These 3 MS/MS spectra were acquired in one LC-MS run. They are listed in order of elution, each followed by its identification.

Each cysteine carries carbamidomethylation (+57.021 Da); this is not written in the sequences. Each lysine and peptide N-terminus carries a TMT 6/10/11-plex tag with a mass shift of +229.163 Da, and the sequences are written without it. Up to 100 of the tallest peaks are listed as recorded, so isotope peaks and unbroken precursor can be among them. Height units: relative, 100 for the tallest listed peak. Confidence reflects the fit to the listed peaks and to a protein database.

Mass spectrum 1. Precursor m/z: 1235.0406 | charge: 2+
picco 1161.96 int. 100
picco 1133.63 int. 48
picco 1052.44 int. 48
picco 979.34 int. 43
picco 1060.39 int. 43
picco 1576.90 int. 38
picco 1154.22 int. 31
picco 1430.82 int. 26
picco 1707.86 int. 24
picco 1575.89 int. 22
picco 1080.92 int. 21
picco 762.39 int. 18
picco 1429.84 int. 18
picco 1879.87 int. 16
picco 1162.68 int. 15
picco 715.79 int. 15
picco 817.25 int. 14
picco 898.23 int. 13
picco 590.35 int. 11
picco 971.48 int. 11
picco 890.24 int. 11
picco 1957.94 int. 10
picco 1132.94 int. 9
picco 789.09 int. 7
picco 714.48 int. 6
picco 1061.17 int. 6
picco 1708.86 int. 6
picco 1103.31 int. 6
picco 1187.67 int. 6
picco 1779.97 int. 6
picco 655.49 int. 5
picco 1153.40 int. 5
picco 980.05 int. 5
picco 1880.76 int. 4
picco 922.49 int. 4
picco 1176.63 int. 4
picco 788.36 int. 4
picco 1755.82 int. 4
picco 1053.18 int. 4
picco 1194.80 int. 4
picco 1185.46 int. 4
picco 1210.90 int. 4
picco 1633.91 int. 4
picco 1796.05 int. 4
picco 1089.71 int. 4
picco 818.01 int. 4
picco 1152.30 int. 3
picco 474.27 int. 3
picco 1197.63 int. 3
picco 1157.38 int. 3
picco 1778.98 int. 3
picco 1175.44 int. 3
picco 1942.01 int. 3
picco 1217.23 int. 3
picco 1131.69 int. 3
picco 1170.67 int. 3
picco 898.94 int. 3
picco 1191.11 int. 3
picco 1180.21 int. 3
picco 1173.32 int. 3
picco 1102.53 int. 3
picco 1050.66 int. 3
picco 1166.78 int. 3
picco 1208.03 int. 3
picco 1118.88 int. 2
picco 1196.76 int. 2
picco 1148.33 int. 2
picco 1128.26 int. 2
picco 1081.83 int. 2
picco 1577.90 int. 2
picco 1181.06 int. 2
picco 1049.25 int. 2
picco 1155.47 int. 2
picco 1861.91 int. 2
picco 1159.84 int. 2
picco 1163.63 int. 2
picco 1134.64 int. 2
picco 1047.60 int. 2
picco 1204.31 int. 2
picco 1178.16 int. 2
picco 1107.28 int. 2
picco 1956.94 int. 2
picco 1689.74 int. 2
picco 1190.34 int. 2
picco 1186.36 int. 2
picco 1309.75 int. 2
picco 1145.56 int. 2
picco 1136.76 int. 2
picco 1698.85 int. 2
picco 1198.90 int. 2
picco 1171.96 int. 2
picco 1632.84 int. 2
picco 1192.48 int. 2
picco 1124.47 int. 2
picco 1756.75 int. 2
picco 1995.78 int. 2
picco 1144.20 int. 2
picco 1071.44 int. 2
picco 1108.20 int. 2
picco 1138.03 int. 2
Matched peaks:
714.48: y7
1131.69: y12
1707.86: y20
1879.87: y22
590.35: b4
762.39: b6
1755.82: b19
1632.84: y19-18
1689.74: y20-18
1861.91: y22-18
1176.63: b12-18
1708.86: y20 M+1
1756.75: b19 M+1
1880.76: y22 M+1
Candidates:
1. GGMDGDGSGSGSGSGSGSEGPVANTR - probable
Bonds covered: 4 of 25
Protein match: PHD finger protein 3 (Phf3, B2RQG2)
Residues: 1601-1626

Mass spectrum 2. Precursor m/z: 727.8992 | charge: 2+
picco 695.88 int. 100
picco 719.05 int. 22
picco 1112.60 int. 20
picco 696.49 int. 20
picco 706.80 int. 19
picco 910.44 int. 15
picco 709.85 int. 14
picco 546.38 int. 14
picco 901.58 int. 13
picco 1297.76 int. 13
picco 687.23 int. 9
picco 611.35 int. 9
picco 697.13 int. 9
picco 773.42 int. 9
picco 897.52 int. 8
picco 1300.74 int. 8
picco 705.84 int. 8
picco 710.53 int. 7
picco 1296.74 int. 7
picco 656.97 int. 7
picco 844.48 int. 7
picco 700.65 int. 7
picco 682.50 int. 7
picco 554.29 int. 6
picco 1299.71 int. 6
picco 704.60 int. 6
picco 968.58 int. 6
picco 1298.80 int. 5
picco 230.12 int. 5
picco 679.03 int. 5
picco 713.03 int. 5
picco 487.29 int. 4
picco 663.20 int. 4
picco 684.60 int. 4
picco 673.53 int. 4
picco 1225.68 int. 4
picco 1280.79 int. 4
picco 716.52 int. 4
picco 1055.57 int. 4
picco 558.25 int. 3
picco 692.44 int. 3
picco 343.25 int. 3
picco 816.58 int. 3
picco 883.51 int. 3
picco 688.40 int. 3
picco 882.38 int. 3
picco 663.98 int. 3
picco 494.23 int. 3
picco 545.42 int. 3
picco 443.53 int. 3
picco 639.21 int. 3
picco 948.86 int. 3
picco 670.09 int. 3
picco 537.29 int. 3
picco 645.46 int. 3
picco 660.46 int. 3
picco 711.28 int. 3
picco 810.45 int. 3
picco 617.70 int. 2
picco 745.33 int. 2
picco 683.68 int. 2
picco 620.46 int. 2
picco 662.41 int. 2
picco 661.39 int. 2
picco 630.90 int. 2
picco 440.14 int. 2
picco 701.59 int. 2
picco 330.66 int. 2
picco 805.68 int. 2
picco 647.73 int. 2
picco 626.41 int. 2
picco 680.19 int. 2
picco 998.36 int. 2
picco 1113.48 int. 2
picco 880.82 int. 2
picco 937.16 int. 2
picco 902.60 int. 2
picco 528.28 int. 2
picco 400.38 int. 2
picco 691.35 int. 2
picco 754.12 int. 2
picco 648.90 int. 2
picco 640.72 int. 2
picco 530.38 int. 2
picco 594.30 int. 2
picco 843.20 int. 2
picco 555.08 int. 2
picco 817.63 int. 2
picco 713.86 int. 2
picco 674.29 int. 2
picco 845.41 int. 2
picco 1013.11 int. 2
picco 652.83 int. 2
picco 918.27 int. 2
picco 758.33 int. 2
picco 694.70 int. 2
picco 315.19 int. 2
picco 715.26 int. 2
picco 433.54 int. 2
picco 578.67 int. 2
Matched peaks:
554.29: y6
611.35: y7
682.50: y8
810.45: y9
897.52: y10
968.58: y11
1055.57: y12
1112.60: y13
487.29: b3
645.46: b5
773.42: b6
844.48: b7
901.58: b8
1280.79: b13
537.29: y6-17
883.51: b8-18
719.05: precursor-18^2
683.68: y8 M+1
845.41: b7 M+1
902.60: b8 M+1
1113.48: y13 M+1
Candidates:
1. LGSASQAGPPGGAR - secure
Bonds covered: 9 of 13
Protein match: Forkhead box protein J2 (Foxj2, Q9ES18)
Residues: 27-40

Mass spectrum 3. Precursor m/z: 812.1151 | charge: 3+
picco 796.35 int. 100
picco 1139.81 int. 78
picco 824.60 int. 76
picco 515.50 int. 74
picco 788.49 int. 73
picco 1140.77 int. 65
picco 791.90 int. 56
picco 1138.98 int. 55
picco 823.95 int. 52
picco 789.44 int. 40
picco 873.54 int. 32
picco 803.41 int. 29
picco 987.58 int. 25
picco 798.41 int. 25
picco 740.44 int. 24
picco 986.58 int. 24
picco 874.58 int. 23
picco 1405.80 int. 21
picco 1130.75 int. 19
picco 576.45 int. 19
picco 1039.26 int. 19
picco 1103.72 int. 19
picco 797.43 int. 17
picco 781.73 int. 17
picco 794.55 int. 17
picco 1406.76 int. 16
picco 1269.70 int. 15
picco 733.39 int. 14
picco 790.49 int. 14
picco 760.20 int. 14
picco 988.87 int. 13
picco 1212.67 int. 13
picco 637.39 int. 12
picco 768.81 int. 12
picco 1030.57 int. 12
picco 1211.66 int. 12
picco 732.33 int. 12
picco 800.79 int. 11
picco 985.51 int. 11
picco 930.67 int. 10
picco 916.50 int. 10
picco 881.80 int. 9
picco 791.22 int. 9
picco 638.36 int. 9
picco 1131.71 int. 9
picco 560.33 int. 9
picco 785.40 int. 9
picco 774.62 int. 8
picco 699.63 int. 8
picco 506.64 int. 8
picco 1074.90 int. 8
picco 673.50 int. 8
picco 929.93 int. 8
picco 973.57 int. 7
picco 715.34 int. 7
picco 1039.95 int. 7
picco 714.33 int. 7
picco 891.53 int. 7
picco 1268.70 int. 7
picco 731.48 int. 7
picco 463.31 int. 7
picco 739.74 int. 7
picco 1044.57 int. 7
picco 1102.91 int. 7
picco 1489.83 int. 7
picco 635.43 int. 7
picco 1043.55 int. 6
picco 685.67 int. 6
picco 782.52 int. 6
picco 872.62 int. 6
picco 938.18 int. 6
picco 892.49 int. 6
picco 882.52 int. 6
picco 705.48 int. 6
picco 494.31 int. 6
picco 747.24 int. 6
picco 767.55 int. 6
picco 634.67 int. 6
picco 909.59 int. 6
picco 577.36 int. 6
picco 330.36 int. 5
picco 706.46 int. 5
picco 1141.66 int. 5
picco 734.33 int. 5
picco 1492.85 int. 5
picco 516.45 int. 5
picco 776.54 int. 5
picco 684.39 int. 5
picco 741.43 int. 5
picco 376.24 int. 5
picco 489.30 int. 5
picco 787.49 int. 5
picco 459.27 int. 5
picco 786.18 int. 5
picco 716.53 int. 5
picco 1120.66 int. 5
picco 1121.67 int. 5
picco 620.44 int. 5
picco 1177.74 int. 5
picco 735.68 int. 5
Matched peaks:
376.24: y1
463.31: y2
576.45: y3
705.48: y4
776.54: y5
873.54: y6
515.50: y7^2
731.48: y11^2
760.20: y12^2
823.95: y14^2
881.80: y15^2
938.18: y16^2
988.87: y17^2
1039.26: y18^2
1074.90: y19^2
459.27: b3
560.33: b4
673.50: b5
788.49: b6
916.50: b8
973.57: b9
1120.66: b10
1177.74: b11
1405.80: b13
781.73: b14^2
986.58: b18^2
330.36: a2
577.36: y3 M+1
789.44: b6 M+1
874.58: y6 M+1
1406.76: b13 M+1
Candidates:
1. GATTIDGAGFGIDRPAELSK - secure
Bonds covered: 17 of 19
Protein match: SURP and G-patch domain-containing protein 1 (Sugp1, Q8CH02)
Residues: 593-612

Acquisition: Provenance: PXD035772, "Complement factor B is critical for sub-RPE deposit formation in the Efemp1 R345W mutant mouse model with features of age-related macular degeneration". Sampled organism(s): Mus musculus. Protease: trypsin. How were the spectra acquired? On Orbitrap Fusion Lumos, using CID. Fragment m/z values are accurate only to about 0.5.